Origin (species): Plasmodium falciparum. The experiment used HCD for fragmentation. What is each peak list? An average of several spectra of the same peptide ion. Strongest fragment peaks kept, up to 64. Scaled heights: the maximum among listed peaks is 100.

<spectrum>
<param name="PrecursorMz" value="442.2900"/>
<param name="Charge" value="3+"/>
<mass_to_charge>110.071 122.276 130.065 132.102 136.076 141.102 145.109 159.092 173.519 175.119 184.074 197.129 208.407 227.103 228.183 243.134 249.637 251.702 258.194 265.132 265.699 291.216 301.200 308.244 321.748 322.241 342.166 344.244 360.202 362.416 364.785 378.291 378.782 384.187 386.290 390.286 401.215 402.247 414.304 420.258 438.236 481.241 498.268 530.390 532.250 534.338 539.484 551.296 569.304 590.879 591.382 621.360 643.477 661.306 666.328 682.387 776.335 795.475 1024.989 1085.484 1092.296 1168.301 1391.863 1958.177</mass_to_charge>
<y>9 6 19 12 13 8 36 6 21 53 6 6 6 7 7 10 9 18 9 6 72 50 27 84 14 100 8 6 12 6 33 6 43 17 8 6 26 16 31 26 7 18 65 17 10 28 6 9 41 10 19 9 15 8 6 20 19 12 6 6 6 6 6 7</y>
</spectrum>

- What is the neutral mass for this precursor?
  Multiplying (m/z − 1.00728) by 3 gives a neutral mass of 1323.848 Da.

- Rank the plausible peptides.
  [+144.1021]-IK[+144.1021]IIAPPER
Match confidence: 99%

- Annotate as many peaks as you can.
  322.241 b3(2+); 265.699 b2(2+); 498.268 y4; 175.119 y1; 378.782 b4(2+); 569.304 y5; 145.109 tag ion; 414.304 b5(2+); 534.338 y8(2+); 401.215 y3; 682.387 y6; 481.241 y4-NH3; 530.390 b2; 384.187 y3-NH3; 643.477 b3; 795.475 y7; 249.637 y4(2+); 551.296 y5-H2O; 258.194 b1; 386.290 int. K[+144.1021]I; 227.103 int. PE

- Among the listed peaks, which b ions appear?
  b1, b2, b3, b4 and b5.

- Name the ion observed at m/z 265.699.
  m/z: 265.699 | Ion: b2(2+) | Description: the first 2 residues (IK), charge 2+